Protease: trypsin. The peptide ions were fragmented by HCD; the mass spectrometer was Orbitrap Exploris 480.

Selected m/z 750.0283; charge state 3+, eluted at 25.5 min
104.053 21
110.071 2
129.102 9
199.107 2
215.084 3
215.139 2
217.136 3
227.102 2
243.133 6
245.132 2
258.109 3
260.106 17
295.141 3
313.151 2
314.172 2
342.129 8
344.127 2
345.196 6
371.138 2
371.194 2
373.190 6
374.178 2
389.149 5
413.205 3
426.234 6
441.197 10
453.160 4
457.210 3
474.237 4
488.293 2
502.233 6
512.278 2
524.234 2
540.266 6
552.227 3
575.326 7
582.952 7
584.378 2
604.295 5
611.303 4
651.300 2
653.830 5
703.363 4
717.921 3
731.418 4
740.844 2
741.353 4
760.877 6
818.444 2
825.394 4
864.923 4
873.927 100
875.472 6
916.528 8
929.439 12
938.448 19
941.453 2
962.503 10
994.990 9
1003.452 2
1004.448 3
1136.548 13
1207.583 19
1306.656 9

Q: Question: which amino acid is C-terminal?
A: K, lysine.

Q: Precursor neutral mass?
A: By the relation M = (m/z − 1.00728) × 3, M is 2247.063 Da.

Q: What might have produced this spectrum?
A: AGMLEPEDVVAC[Propionamide]SGSGVSGAGRK
Match confidence: 0.90
Competing matches: none

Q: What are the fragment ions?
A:
M immonium 104.053
y1-H2O 129.102
EP-CO internal 199.107
LE-CO internal 215.139
ML-CO internal 217.136
EP internal 227.102
LE internal 243.133
ML internal 245.132
b3 260.106
DVV internal 314.172
PED internal 342.129
a4 345.196
b4 373.190
PEDV internal 441.197
a5 474.237
y5 488.293
b5 502.233
PEDVV internal 540.266
y6 575.326
y13^2+ 604.295
PEDVVA internal 611.303
y14^2+ 653.830
y15^2+ 703.363
y8 731.418
y16^2+ 760.877
y9 818.444
y17^2+ 825.394
y18-H2O^2+ 864.923
y18^2+ 873.927
y10 875.472
y19-H2O^2+ 929.439
y19^2+ 938.448
y11 962.503
y20^2+ 994.990
y12 1136.548
y13 1207.583
y14 1306.656

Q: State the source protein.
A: N-acetyl-gamma-glutamyl-phosphate reductase (argC, B2UKZ6), residues 170 to 192.

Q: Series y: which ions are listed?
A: y5, y6, y8, y9, y10, y11, y12, y13, y14, y15, y16, y17, y18, y19 and y20.